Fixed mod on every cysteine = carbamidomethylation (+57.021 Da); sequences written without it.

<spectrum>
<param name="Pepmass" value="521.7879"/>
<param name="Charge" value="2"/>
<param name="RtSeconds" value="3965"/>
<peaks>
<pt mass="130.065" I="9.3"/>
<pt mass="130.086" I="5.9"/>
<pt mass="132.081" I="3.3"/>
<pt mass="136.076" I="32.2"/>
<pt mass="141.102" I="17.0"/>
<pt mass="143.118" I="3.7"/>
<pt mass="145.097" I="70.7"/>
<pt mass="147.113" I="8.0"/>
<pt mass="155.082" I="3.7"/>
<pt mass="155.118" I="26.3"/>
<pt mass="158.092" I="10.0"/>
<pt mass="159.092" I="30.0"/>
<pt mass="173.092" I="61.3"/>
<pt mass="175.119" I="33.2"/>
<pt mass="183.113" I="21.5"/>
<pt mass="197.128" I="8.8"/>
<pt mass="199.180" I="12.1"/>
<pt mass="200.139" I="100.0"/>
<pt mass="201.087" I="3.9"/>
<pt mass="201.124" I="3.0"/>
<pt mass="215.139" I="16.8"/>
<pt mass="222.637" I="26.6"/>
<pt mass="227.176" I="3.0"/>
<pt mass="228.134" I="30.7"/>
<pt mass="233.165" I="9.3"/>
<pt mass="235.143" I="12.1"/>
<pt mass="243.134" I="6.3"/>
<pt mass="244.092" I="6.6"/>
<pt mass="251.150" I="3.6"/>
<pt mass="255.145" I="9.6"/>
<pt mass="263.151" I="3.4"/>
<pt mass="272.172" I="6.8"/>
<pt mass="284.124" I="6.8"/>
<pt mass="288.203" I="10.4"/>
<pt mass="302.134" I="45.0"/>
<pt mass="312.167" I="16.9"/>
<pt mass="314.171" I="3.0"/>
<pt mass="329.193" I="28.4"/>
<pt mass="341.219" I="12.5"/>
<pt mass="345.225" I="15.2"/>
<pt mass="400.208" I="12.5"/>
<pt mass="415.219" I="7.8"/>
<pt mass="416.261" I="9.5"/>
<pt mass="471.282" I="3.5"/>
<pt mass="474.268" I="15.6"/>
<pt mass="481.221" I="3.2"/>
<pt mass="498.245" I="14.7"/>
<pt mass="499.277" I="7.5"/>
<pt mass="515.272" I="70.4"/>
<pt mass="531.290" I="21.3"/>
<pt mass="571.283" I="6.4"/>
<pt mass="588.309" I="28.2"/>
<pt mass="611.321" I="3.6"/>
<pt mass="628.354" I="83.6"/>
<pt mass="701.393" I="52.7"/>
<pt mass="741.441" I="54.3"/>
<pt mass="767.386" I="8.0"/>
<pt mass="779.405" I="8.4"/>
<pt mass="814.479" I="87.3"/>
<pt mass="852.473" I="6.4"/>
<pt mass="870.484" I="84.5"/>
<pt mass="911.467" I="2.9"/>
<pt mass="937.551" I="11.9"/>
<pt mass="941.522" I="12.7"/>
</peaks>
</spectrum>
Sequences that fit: {"TAEIIWGPR": "99%"}
Molecular formula: C48H75N13O13
Intensity explained: 52%
Cleavages seen: 8 of 8
Source protein: 2-carboxy-D-arabinitol-1-phosphatase (KK1_022287, A0A151TNM6)
Observed mass: 1041.561 Da
Labelled peaks:
a2 145.10
b2-H2O 155.08
y1-NH3 158.09
immonium W 159.09
b2 173.09
y1 175.12
int. II-CO 199.18
int. AE 201.09
int. EI-CO 215.14
int. II 227.18
int. EI 243.13
y2-NH3 255.15
y2 272.17
b3-H2O 284.12
b3 302.13
y3-NH3 312.17
int. AEI 314.17
y3 329.19
b4 415.22
y4-NH3 498.25
y4 515.27
y5 628.35
y6 741.44
y7-H2O 852.47
y7 870.48
y8 941.52

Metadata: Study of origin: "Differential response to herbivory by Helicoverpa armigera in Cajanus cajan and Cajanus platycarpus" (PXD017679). Species: Cajanus cajan. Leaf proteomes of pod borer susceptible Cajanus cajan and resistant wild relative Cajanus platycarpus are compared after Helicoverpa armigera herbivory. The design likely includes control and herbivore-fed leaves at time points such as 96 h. The sample: material: leaf. Peptides were produced with trypsin as the protease. MS instrument: Q Exactive HF.